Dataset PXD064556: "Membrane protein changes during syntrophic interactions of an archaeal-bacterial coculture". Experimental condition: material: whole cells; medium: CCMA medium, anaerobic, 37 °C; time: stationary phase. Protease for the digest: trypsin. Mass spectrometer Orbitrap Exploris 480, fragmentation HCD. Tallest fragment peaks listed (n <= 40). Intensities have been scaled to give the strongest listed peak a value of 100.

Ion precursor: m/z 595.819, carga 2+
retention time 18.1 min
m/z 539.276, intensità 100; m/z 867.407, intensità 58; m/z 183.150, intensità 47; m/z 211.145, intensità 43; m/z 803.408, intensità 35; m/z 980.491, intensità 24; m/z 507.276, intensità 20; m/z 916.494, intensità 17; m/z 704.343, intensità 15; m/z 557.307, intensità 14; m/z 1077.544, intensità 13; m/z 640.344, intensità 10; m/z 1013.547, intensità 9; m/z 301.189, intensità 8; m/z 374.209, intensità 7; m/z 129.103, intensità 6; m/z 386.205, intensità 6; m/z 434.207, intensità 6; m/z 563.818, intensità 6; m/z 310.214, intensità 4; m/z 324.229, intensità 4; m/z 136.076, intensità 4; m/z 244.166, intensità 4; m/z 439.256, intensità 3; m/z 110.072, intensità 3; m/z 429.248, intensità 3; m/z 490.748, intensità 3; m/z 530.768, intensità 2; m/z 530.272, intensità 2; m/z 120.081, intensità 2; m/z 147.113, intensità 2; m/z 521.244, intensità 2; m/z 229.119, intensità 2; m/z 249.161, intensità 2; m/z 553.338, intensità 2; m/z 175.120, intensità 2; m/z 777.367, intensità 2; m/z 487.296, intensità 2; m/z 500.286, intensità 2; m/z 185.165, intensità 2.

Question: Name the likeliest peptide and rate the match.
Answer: IPIYM(+15.99)GAQGPK
Probability: 0.99

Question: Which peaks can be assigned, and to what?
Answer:
mz,ion
147.11,y1+
244.17,y2+
301.19,y3+
429.25,y4+
500.29,y5+
557.31,y6+
704.34,y7+
867.41,y8+
434.21,y8++
980.49,y9+
490.75,y9++
1077.54,y10+
539.28,y10++
211.15,b2+
324.23,b3+
487.30,b4+
129.10,y1-H2O+
640.34,y7-CH4SO+
803.41,y8-CH4SO+
916.49,y9-CH4SO+
1013.55,y10-CH4SO+
507.28,y10-CH4SO++
530.77,y10-NH3++
183.15,a2+
563.82,precursor-CH4SO++
374.21,PIY internal
521.24,PIYM(+15.99) internal
136.08,immonium Y

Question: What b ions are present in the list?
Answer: b2, b3 and b4.